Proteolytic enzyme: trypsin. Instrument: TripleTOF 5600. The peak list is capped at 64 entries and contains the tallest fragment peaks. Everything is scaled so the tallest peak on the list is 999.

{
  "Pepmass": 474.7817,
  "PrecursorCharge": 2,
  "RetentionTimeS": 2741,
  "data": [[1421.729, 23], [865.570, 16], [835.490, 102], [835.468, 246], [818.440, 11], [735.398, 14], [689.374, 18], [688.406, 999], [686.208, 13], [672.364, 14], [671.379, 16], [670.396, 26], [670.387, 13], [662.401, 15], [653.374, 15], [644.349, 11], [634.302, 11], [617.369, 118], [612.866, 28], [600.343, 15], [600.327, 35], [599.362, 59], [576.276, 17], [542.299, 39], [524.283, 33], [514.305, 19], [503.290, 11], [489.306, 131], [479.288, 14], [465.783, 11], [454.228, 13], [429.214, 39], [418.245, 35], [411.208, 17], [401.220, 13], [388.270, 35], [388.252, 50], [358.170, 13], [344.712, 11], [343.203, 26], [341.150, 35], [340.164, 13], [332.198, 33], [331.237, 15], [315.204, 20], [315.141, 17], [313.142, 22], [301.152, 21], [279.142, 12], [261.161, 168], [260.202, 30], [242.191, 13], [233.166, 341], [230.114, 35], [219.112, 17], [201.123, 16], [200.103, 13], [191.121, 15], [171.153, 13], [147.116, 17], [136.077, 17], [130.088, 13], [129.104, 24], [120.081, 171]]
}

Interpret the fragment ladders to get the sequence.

Precursor record: m/z 474.7817 | charge 2+ | neutral mass 947.549 Da.

With water plus a proton (19.018) as the starting point, the y ladder from the C-terminus reads:
y1 147.116: +128.098 = K
y2 260.202: +113.086 = L/I
y3 331.237: +71.035 = A
y4 388.252: +57.015 = G
y5 489.306: +101.054 = T
y6 617.369: +128.063 = Q
y7 688.406: +71.037 = A
y8 835.468: +147.062 = F
MH+ - last y ion: 113.09 = L/I

The b ions, taken from the N-terminus, build up from a proton (1.007):
b2 261.161: +260.154 = a gap consistent with F + L/I
b3 332.198: +71.037 = A
b? 689.374: +357.176 = an unassigned stretch
Interval from the last b ion to the full peptide (MH+ less H2O): 241.17 = a gap consistent with K + L/I

The matching sequence is LFAQTGALK, which has a calculated mass of 947.544 Da. The steps do not tell L from I, so the letters chosen there are not shown by the ladders.

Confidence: 0.99
Fragment ions:
Imm-F	120.081
y1-H2O	129.104
y1-NH3	130.088
y1	147.116
int(AQ)	200.103
int(QT)	230.114
a2	233.166
y2	260.202
b2	261.161
int(AQT)	301.152
y3	331.237
b3	332.198
y7²⁺	344.712
y4	388.252
y8²⁺	418.245
prec-H2O²⁺	465.783
y5	489.306
y6-H2O	599.362
y6-NH3	600.327
y6	617.369
y7-H2O	670.387
y7-NH3	671.379
y7	688.406
b7	689.374
y8-NH3	818.440
y8	835.468